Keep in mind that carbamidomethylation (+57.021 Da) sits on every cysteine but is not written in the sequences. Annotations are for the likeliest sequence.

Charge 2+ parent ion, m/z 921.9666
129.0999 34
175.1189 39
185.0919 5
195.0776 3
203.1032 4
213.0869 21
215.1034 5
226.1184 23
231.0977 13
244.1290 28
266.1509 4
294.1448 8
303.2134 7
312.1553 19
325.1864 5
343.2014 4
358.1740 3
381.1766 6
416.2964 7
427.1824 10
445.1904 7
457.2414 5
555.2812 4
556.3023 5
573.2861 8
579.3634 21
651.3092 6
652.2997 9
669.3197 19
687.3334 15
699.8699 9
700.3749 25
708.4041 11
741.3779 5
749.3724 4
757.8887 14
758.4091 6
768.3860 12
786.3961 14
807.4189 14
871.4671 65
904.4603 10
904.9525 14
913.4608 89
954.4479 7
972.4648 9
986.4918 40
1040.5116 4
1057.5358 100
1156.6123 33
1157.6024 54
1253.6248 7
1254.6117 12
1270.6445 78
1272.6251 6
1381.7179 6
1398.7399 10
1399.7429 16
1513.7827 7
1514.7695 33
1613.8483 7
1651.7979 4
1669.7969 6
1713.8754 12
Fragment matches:
m/z 175.1189: y1+
m/z 203.1032: a2+
m/z 213.0869: b2-H2O+
m/z 215.1034: int(VD)
m/z 231.0977: b2+
m/z 244.1290: int(DK)
m/z 303.2134: y2+
m/z 312.1553: b3-H2O+
m/z 358.1740: int(DKN)
m/z 416.2964: y3+
m/z 427.1824: b4-H2O+
m/z 445.1904: b4+
m/z 457.2414: int(VDKN)
m/z 555.2812: b5-H2O+
m/z 573.2861: b5+
m/z 579.3634: y4+
m/z 669.3197: b6-H2O+
m/z 687.3334: b6+
m/z 699.8699: y11++
m/z 708.4041: y5+
m/z 758.4091: a7+
m/z 768.3860: b7-H2O+
m/z 786.3961: b7+
m/z 871.4671: y6+
m/z 913.4608: prec-NH3++
m/z 954.4479: b9-H2O+
m/z 972.4648: b9+
m/z 986.4918: y7+
m/z 1040.5116: y8-NH3+
m/z 1057.5358: y8+
m/z 1156.6123: y9+
m/z 1253.6248: y10-NH3+
m/z 1270.6445: y10+
m/z 1381.7179: y11-NH3+
m/z 1398.7399: y11+
m/z 1399.7429: y11+ isotope
m/z 1513.7827: y12+
m/z 1651.7979: b14-NH3+
m/z 1713.8754: y14+
Assignment: ETVDKNVADYEYLKR
Confidence: near certain, 99%
Competing matches: -
PTMs: none
Elemental formula: C81H127N21O28
Monoisotopic mass: 1841.9159 Da
Intensity explained: 71%
Cleavages seen: 14 of 14
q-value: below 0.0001
Protein match: P-loop containing nucleoside triphosphate hydrolase protein (SMACR_08099, A0A8S8ZKT5)
Taxon: Sordaria macrospora

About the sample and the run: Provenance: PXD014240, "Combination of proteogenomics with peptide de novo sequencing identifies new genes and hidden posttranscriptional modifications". Sample source (organism): Sordaria macrospora. Conditions of this sample: strain: R19027 (wild type); genotype: wild type; genome: PRJNA391581; material: mycelium; time: 7 days; medium: BMM liquid medium; method: trypsin digestion, pH 8. The proteins underwent trypsin digestion.